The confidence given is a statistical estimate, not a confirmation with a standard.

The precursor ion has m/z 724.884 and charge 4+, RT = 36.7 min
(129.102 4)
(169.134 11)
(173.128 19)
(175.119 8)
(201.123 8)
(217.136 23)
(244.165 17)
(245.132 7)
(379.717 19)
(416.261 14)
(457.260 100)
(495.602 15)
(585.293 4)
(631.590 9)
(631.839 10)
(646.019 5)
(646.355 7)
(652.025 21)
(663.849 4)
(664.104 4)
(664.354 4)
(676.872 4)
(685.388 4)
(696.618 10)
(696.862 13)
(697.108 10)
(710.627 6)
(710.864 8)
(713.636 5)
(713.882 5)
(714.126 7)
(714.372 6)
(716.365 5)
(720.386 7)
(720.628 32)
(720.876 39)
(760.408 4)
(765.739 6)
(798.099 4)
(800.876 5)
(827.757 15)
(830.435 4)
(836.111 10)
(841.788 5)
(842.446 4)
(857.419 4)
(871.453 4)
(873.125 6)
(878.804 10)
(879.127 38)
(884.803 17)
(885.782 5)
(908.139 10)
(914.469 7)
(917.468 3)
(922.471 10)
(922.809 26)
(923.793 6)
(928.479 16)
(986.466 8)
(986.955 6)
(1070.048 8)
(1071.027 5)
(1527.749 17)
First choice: IMENNLLDRLAEDGRLGIDRADLQR, probability 90%
Matched intensity: 57%
From protein: Adenylosuccinate lyase (Amuc_1941, B2UNN8)
Location: 408-432
Order not shown by the fragments: N4-D8, R9-E12, G14-D19, A21-D22, L23-Q24
Marked peaks:
175.119	y_1
217.136	a_2
245.132	b_2
379.717	y_6(2+)
416.261	y_3
457.260	y_12(3+)
495.602	y_13(3+)
585.293	y_5-NH3
631.590	y_22(4+)
631.839	y_22(4+)+i
652.025	y_17(3+)
663.849	y_23(4+)
664.104	y_23(4+)+i
664.354	y_23(4+)+2i
676.872	y_12-NH3(2+)
685.388	y_12(2+)
720.386	p-H2O(4+)
720.628	p-NH3(4+)
720.876	p-NH3(4+)+i
765.739	b_20(3+)
827.757	b_22(3+)
841.788	y_22(3+)
884.803	y_23(3+)
908.139	b_24(3+)
928.479	y_24(3+)
1070.048	b_19(2+)
1527.749	b_13

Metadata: The sample under study is from Akkermansia muciniphila ATCC BAA-835. The sample: strain: MucT (ATCC BAA-835); material: cells; medium: basal medium; treatment: vehicle control; time: 21 h. For digestion, trypsin was used. How were the spectra acquired? On Orbitrap Exploris 480, using HCD.